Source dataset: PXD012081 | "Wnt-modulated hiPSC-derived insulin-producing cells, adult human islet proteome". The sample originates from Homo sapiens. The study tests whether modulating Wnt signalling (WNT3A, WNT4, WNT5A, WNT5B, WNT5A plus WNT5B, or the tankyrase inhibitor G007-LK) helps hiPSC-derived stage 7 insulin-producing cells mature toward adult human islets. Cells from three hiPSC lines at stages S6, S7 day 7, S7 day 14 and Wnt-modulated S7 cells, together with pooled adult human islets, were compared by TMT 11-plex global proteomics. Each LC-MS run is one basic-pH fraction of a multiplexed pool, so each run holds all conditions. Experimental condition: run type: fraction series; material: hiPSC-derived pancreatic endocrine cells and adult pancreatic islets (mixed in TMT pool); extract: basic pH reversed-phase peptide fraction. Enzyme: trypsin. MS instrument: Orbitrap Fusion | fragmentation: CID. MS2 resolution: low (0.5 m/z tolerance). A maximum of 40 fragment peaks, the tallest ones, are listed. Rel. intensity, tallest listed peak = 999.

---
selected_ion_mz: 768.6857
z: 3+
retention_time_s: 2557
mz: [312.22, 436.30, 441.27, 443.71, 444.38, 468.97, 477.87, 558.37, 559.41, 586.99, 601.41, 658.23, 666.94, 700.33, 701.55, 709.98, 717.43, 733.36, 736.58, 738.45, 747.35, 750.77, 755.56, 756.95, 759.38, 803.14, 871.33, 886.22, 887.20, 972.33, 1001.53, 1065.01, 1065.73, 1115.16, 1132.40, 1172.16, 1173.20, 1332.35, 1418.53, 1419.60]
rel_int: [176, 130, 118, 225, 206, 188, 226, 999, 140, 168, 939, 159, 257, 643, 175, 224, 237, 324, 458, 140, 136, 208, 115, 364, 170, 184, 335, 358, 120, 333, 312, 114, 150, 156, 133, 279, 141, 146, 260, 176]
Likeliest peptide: [TMT6plex]-TINPDTTC[Carbamidomethyl]GNDWVC[Carbamidomethyl]EHR
ID confidence: 99%
Modified residues: a TMT 6/10/11-plex tag on the N-terminus, carbamidomethylation on C8 and carbamidomethylation on C14; Error: +3.9 ppm; Bond coverage: 11 of 16; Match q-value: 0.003; Residues the ladder does not order: T1-I2, N3-T6, G9-N10
Interpreted peaks:
y2 +HR: 312.22
y3 +E: 441.27
y4 +C[Carbamidomethyl]: 601.41
y5 +V: 700.33
y6 +W: 886.22
y6(2+): 443.71
y7 +D: 1001.53
y9(2+) +GN: 586.99
y10 +C[Carbamidomethyl]: 1332.35
y10(2+): 666.94
y11(2+) +T: 717.43
b2 +[TMT6plex]-TI: 444.38
b6: 871.33
b6(2+): 436.30
b7 +T: 972.33
b8 +C[Carbamidomethyl]: 1132.40
b11 +GND: 1418.53
b11(2+): 709.98
b12(2+) +W: 803.14
b16(2+): 1065.73
b3 or y8(2+): 558.37
y6 isotope: 887.20
b11 isotope: 1419.60